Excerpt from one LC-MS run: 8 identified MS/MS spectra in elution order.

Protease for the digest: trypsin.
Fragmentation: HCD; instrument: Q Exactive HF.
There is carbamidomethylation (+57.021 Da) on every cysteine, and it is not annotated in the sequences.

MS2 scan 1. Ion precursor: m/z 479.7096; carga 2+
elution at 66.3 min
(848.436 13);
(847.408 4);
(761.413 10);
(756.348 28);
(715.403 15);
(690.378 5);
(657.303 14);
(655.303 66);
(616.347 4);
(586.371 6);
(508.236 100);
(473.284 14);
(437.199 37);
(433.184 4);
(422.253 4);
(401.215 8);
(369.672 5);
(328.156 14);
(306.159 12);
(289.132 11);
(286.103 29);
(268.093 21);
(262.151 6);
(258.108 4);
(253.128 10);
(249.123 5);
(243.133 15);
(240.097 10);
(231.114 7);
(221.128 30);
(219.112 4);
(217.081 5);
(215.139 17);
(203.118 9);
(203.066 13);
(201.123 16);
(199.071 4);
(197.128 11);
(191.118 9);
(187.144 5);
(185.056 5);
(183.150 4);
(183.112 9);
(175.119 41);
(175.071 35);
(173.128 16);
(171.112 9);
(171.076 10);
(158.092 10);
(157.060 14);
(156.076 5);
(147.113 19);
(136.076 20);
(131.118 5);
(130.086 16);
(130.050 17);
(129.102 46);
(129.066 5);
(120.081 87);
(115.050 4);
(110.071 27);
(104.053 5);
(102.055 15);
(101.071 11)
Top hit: DSTFAMMR
Confidence: 99%
Modifications: none
Stretches of unproven order: D1-S2
Peak identities:
(848.436 13) [?];
(847.408 4) [?];
(761.413 10) [?];
(756.348 28) [y6];
(715.403 15) [?];
(690.378 5) [?];
(657.303 14) [?];
(655.303 66) [y5];
(616.347 4) [?];
(586.371 6) [?];
(508.236 100) [y4];
(473.284 14) [?];
(437.199 37) [y3];
(433.184 4) [?];
(422.253 4) [?];
(401.215 8) [?];
(369.672 5) [y6-H2O(2+)];
(328.156 14) [y5(2+)];
(306.159 12) [y2];
(289.132 11) [y2-NH3];
(286.103 29) [b3-H2O];
(268.093 21) [?];
(262.151 6) [?];
(258.108 4) [?];
(253.128 10) [?];
(249.123 5) [internal TF];
(243.133 15) [?];
(240.097 10) [?];
(231.114 7) [internal TF-H2O];
(221.128 30) [internal TF-CO];
(219.112 4) [internal FA];
(217.081 5) [?];
(215.139 17) [?];
(203.118 9) [?];
(203.066 13) [b2];
(201.123 16) [?];
(199.071 4) [?];
(197.128 11) [?];
(191.118 9) [internal FA-CO];
(187.144 5) [?];
(185.056 5) [b2-H2O];
(183.150 4) [?];
(183.112 9) [?];
(175.119 41) [y1];
(175.071 35) [a2];
(173.128 16) [?];
(171.112 9) [?];
(171.076 10) [?];
(158.092 10) [y1-NH3];
(157.060 14) [?];
(156.076 5) [?];
(147.113 19) [?];
(136.076 20) [?];
(131.118 5) [?];
(130.086 16) [?];
(130.050 17) [?];
(129.102 46) [?];
(129.066 5) [?];
(120.081 87) [imm F];
(115.050 4) [?];
(110.071 27) [?];
(104.053 5) [imm M];
(102.055 15) [?];
(101.071 11) [?]

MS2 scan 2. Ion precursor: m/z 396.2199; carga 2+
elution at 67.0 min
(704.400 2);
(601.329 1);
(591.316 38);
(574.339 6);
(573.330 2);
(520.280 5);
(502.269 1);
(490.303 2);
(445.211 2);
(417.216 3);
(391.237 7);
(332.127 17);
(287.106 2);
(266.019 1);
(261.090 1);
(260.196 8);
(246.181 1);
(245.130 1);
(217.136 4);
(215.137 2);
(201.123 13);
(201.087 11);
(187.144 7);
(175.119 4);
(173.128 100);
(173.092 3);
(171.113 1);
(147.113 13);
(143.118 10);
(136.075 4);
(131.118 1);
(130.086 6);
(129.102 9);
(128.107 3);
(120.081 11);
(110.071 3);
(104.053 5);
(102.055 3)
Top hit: SLAEMIK
Confidence: 98%
Modifications: none
Stretches of unproven order: none
Peak identities:
(704.400 2) [y6];
(601.329 1) [?];
(591.316 38) [y5];
(574.339 6) [?];
(573.330 2) [?];
(520.280 5) [y4];
(502.269 1) [y4-H2O];
(490.303 2) [?];
(445.211 2) [internal LAEM];
(417.216 3) [?];
(391.237 7) [y3];
(332.127 17) [internal AEM];
(287.106 2) [?];
(266.019 1) [?];
(261.090 1) [internal EM];
(260.196 8) [y2];
(246.181 1) [?];
(245.130 1) [internal MI];
(217.136 4) [internal MI-CO];
(215.137 2) [?];
(201.123 13) [b2];
(201.087 11) [internal AE];
(187.144 7) [?];
(175.119 4) [?];
(173.128 100) [a2];
(173.092 3) [internal AE-CO];
(171.113 1) [?];
(147.113 13) [y1];
(143.118 10) [?];
(136.075 4) [?];
(131.118 1) [?];
(130.086 6) [y1-NH3];
(129.102 9) [y1-H2O];
(128.107 3) [?];
(120.081 11) [?];
(110.071 3) [?];
(104.053 5) [imm M];
(102.055 3) [imm E]

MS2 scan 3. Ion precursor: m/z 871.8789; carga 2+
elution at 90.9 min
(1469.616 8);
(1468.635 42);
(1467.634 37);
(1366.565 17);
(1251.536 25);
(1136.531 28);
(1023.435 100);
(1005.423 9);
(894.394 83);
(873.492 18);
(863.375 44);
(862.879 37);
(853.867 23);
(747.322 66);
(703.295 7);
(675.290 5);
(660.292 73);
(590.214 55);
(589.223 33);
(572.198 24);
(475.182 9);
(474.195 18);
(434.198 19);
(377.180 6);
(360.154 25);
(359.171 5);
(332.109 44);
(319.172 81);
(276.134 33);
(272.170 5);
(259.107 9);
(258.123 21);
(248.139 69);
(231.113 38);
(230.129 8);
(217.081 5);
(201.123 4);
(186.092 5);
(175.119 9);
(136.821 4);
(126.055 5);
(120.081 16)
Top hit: QFTDDIEFSPEDGSR
Confidence: 99%
Modifications: none
Stretches of unproven order: Q1-F2, P10-E11, G13-S14
Peak identities:
(1469.616 8) [?];
(1468.635 42) [y13 13C];
(1467.634 37) [y13];
(1366.565 17) [y12];
(1251.536 25) [y11];
(1136.531 28) [y10];
(1023.435 100) [y9];
(1005.423 9) [y9-H2O];
(894.394 83) [y8];
(873.492 18) [?];
(863.375 44) [parent-H2O(2+) 13C];
(862.879 37) [parent-H2O(2+)];
(853.867 23) [?];
(747.322 66) [y7];
(703.295 7) [b6-NH3];
(675.290 5) [?];
(660.292 73) [y6];
(590.214 55) [b5-NH3];
(589.223 33) [b5-H2O];
(572.198 24) [?];
(475.182 9) [b4-NH3];
(474.195 18) [b4-H2O];
(434.198 19) [y4];
(377.180 6) [b3];
(360.154 25) [b3-NH3];
(359.171 5) [b3-H2O];
(332.109 44) [internal TDD];
(319.172 81) [y3];
(276.134 33) [b2];
(272.170 5) [?];
(259.107 9) [b2-NH3];
(258.123 21) [b2-H2O];
(248.139 69) [a2];
(231.113 38) [?];
(230.129 8) [?];
(217.081 5) [internal TD];
(201.123 4) [?];
(186.092 5) [?];
(175.119 9) [y1];
(136.821 4) [?];
(126.055 5) [?];
(120.081 16) [imm F]

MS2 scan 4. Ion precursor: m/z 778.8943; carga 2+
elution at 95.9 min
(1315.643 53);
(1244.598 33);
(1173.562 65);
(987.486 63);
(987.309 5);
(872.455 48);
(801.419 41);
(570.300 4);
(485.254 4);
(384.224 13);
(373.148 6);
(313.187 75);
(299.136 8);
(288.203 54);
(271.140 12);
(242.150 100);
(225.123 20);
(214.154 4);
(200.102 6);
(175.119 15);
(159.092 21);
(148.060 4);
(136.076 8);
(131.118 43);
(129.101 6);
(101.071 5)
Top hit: LQAAWDAGNLNDIR
Confidence: 99%
Modifications: none
Stretches of unproven order: L1-Q2, G8-D12
Peak identities:
(1315.643 53) [y12];
(1244.598 33) [y11];
(1173.562 65) [y10];
(987.486 63) [y9];
(987.309 5) [?];
(872.455 48) [y8];
(801.419 41) [y7];
(570.300 4) [b5];
(485.254 4) [?];
(384.224 13) [b4];
(373.148 6) [internal AWD];
(313.187 75) [b3];
(299.136 8) [?];
(288.203 54) [y2];
(271.140 12) [internal QAA];
(242.150 100) [b2];
(225.123 20) [b2-NH3];
(214.154 4) [a2];
(200.102 6) [internal QA];
(175.119 15) [y1];
(159.092 21) [imm W];
(148.060 4) [?];
(136.076 8) [?];
(131.118 43) [?];
(129.101 6) [?];
(101.071 5) [imm Q]

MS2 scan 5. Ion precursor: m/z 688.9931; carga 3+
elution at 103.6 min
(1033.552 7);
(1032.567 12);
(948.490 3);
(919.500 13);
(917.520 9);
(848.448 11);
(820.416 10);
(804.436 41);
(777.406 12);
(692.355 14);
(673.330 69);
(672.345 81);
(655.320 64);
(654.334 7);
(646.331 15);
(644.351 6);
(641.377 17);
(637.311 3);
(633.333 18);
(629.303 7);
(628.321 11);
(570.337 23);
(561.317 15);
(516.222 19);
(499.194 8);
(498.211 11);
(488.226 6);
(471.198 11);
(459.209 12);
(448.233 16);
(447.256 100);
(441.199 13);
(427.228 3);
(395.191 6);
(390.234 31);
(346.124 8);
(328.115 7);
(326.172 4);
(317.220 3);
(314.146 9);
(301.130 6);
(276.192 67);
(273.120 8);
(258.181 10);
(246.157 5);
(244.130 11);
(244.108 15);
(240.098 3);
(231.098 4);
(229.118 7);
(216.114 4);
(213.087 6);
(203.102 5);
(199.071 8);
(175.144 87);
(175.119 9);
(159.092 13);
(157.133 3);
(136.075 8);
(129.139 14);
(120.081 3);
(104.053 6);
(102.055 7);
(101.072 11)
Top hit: ANQLAGTMSGGEQQMLAMAR
Confidence: 90%
Modifications: none
Stretches of unproven order: A1-Q3, A5-Q13, A17-M18
Peak identities:
(1033.552 7) [?];
(1032.567 12) [?];
(948.490 3) [?];
(919.500 13) [?];
(917.520 9) [?];
(848.448 11) [?];
(820.416 10) [y7];
(804.436 41) [?];
(777.406 12) [?];
(692.355 14) [y6];
(673.330 69) [?];
(672.345 81) [?];
(655.320 64) [?];
(654.334 7) [?];
(646.331 15) [?];
(644.351 6) [?];
(641.377 17) [?];
(637.311 3) [?];
(633.333 18) [?];
(629.303 7) [?];
(628.321 11) [?];
(570.337 23) [?];
(561.317 15) [y5];
(516.222 19) [?];
(499.194 8) [?];
(498.211 11) [?];
(488.226 6) [?];
(471.198 11) [?];
(459.209 12) [?];
(448.233 16) [y4];
(447.256 100) [?];
(441.199 13) [?];
(427.228 3) [b4];
(395.191 6) [?];
(390.234 31) [?];
(346.124 8) [?];
(328.115 7) [?];
(326.172 4) [?];
(317.220 3) [?];
(314.146 9) [b3];
(301.130 6) [?];
(276.192 67) [?];
(273.120 8) [?];
(258.181 10) [?];
(246.157 5) [y2];
(244.130 11) [?];
(244.108 15) [?];
(240.098 3) [?];
(231.098 4) [?];
(229.118 7) [?];
(216.114 4) [?];
(213.087 6) [?];
(203.102 5) [?];
(199.071 8) [?];
(175.144 87) [?];
(175.119 9) [y1];
(159.092 13) [?];
(157.133 3) [?];
(136.075 8) [?];
(129.139 14) [?];
(120.081 3) [?];
(104.053 6) [imm M];
(102.055 7) [imm E];
(101.072 11) [imm Q]
Probably co-isolated: ETLDIYAPLANR, charge 2, m/z 688.36; its peaks: b2 231.098, b4 459.209, y5 570.337, y6 641.377, y7 804.436, y8 917.520

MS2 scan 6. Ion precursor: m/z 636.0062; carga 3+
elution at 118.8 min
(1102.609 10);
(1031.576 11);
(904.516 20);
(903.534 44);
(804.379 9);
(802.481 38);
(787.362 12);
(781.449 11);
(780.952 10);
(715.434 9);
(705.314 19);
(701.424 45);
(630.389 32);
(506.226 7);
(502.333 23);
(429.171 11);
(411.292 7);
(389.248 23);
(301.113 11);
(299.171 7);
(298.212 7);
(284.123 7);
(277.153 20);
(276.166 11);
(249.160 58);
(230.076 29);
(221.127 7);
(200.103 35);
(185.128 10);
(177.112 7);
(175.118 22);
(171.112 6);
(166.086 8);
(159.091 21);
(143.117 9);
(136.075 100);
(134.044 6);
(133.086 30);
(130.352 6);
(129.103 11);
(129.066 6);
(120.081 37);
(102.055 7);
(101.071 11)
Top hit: YLNDAQVAQTTAQLLTR
Confidence: 99%
Modifications: none
Stretches of unproven order: Y1-L2, N3-D4, A5-Q6
Peak identities:
(1102.609 10) [y10];
(1031.576 11) [y9];
(904.516 20) [?];
(903.534 44) [y8];
(804.379 9) [b7];
(802.481 38) [y7];
(787.362 12) [b7-NH3];
(781.449 11) [?];
(780.952 10) [?];
(715.434 9) [?];
(705.314 19) [b6];
(701.424 45) [y6];
(630.389 32) [y5];
(506.226 7) [b4];
(502.333 23) [y4];
(429.171 11) [internal NDAQ];
(411.292 7) [?];
(389.248 23) [y3];
(301.113 11) [internal NDA];
(299.171 7) [internal AQV];
(298.212 7) [?];
(284.123 7) [?];
(277.153 20) [b2];
(276.166 11) [y2];
(249.160 58) [a2];
(230.076 29) [internal ND];
(221.127 7) [?];
(200.103 35) [internal AQ];
(185.128 10) [?];
(177.112 7) [?];
(175.118 22) [y1];
(171.112 6) [internal VA];
(166.086 8) [?];
(159.091 21) [?];
(143.117 9) [internal VA-CO];
(136.075 100) [imm Y];
(134.044 6) [?];
(133.086 30) [?];
(130.352 6) [?];
(129.103 11) [?];
(129.066 6) [?];
(120.081 37) [?];
(102.055 7) [?];
(101.071 11) [imm Q]

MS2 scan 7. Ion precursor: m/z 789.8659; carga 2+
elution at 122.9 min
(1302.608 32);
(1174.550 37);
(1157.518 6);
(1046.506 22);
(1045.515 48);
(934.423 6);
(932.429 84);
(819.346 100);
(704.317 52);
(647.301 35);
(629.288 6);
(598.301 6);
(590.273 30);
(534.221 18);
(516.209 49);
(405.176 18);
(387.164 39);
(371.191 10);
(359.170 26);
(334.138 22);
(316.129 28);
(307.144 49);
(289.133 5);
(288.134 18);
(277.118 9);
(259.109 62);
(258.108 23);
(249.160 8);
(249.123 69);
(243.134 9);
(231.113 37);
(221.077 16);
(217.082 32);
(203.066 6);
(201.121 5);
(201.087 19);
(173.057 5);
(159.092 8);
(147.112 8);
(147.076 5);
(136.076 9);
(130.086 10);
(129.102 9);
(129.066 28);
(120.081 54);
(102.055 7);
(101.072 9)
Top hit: EFGAELIDGGPWCK
Confidence: 99%
Modifications: only the fixed ones
Stretches of unproven order: E1-F2, P11-W12
Peak identities:
(1302.608 32) [y12];
(1174.550 37) [y10];
(1157.518 6) [y10-NH3];
(1046.506 22) [?];
(1045.515 48) [y9];
(934.423 6) [?];
(932.429 84) [b9];
(819.346 100) [y7];
(704.317 52) [y6];
(647.301 35) [b6];
(629.288 6) [b6-H2O];
(598.301 6) [?];
(590.273 30) [y4];
(534.221 18) [b5];
(516.209 49) [b5-H2O];
(405.176 18) [b4];
(387.164 39) [b4-H2O];
(371.191 10) [internal GAEL];
(359.170 26) [?];
(334.138 22) [b3];
(316.129 28) [b3-H2O];
(307.144 49) [y2];
(289.133 5) [y2-H2O];
(288.134 18) [?];
(277.118 9) [b2];
(259.109 62) [b2-H2O];
(258.108 23) [internal GAE];
(249.160 8) [?];
(249.123 69) [a2];
(243.134 9) [internal EL];
(231.113 37) [?];
(221.077 16) [?];
(217.082 32) [?];
(203.066 6) [?];
(201.121 5) [?];
(201.087 19) [internal AE];
(173.057 5) [internal DG];
(159.092 8) [imm W];
(147.112 8) [y1];
(147.076 5) [?];
(136.076 9) [?];
(130.086 10) [y1-NH3];
(129.102 9) [y1-H2O];
(129.066 28) [internal GA];
(120.081 54) [imm F];
(102.055 7) [a1];
(101.072 9) [internal GA-CO]

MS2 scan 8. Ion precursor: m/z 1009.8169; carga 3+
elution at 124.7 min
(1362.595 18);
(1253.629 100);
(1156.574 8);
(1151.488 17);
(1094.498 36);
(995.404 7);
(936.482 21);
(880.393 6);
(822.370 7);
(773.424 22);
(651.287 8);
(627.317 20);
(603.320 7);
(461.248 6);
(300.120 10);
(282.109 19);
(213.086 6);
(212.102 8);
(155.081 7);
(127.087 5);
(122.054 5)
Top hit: GHDNVQGATDVGPNPDSLPGYYGLAAGAWK
Confidence: 90%
Modifications: none
Stretches of unproven order: G1-Q6, G7-T9, P13-N14, P15-L18, G20-Y21, G23-L24, G27-K30
Peak identities:
(1362.595 18) [b14];
(1253.629 100) [y12];
(1156.574 8) [y11];
(1151.488 17) [b12];
(1094.498 36) [b11];
(995.404 7) [b10];
(936.482 21) [y9];
(880.393 6) [b9];
(822.370 7) [b17-H2O(2+)];
(773.424 22) [y8];
(651.287 8) [b6];
(627.317 20) [y12(2+)];
(603.320 7) [y6];
(461.248 6) [y4];
(300.120 10) [internal PDS];
(282.109 19) [internal PDS-H2O];
(213.086 6) [internal PD];
(212.102 8) [internal PN];
(155.081 7) [internal GP];
(127.087 5) [internal GP-CO];
(122.054 5) [?]